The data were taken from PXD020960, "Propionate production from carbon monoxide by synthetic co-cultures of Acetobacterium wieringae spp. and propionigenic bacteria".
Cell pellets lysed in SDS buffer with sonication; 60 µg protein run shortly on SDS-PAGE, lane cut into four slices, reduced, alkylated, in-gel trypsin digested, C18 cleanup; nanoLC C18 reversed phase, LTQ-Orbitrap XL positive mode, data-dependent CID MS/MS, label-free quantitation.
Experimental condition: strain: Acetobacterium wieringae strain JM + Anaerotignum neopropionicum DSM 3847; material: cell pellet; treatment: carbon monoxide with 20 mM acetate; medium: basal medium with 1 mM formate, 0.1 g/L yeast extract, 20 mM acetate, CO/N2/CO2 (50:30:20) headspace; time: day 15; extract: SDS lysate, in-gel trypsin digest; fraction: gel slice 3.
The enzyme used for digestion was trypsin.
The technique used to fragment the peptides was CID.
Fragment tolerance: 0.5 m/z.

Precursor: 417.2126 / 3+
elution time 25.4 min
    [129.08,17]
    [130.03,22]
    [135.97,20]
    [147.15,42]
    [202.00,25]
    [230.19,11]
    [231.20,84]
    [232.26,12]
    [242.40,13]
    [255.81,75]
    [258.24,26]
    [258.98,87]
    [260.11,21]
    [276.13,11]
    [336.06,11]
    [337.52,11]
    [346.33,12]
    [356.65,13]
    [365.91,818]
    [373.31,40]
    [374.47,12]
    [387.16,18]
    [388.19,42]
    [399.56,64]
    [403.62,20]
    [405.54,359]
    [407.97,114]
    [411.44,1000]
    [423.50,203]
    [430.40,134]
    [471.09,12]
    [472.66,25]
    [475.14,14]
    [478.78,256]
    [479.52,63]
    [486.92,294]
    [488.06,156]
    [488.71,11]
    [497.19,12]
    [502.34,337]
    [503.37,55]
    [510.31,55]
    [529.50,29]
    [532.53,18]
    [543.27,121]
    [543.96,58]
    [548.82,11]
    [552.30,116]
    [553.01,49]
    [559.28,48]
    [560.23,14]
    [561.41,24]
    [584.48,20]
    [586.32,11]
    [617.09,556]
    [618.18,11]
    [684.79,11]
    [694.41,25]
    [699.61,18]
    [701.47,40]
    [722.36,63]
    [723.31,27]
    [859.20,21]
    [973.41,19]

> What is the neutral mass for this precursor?
First m/z − 1.00728, then × 3: 1248.616 Da.

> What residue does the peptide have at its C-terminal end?
The residue is lysine (K).

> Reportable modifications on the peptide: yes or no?
No, nothing to report.

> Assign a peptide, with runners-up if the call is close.
QFEDGYHIIK - near certain

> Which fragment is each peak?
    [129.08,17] ?
    [130.03,22] ?
    [135.97,20] Imm-Y
    [147.15,42] y_1
    [202.00,25] ?
    [230.19,11] ?
    [231.20,84] ?
    [232.26,12] ?
    [242.40,13] ?
    [255.81,75] y_4^2
    [258.24,26] b_2-H2O
    [258.98,87] b_2-NH3
    [260.11,21] ?
    [276.13,11] ?
    [336.06,11] ?
    [337.52,11] ?
    [346.33,12] ?
    [356.65,13] ?
    [365.91,818] y_6^2
    [373.31,40] y_3
    [374.47,12] y_3 iso1
    [387.16,18] ?
    [388.19,42] b_3-NH3
    [399.56,64] ?
    [403.62,20] ?
    [405.54,359] ?
    [407.97,114] ?
    [411.44,1000] precursor-H2O^3
    [423.50,203] y_7^2
    [430.40,134] b_7-H2O^2
    [471.09,12] ?
    [472.66,25] ?
    [475.14,14] ?
    [478.78,256] y_8-H2O^2
    [479.52,63] ?
    [486.92,294] b_8-H2O^2
    [488.06,156] ?
    [488.71,11] ?
    [497.19,12] ?
    [502.34,337] b_4-H2O
    [503.37,55] b_4-H2O iso1
    [510.31,55] y_4
    [529.50,29] ?
    [532.53,18] ?
    [543.27,121] b_9-H2O^2
    [543.96,58] ?
    [548.82,11] ?
    [552.30,116] b_9^2 or y_9-H2O^2
    [553.01,49] ?
    [559.28,48] b_5-H2O
    [560.23,14] b_5-H2O iso1
    [561.41,24] y_9^2
    [584.48,20] ?
    [586.32,11] ?
    [617.09,556] ?
    [618.18,11] ?
    [684.79,11] ?
    [694.41,25] ?
    [699.61,18] ?
    [701.47,40] ?
    [722.36,63] b_6-H2O
    [723.31,27] b_6-H2O iso1
    [859.20,21] ?
    [973.41,19] ?

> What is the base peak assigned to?
What appears at m/z 411.44 is precursor-H2O^3, namely the whole peptide after loss of water.

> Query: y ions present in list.
y1, y3, y4, y6, y7 and y9.

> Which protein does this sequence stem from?
Electron transfer flavoprotein small subunit (acrB_2, A0A136WBL4, Anaerotignum neopropionicum), residues 159 to 168 (not unique: other genes encoding it, 1).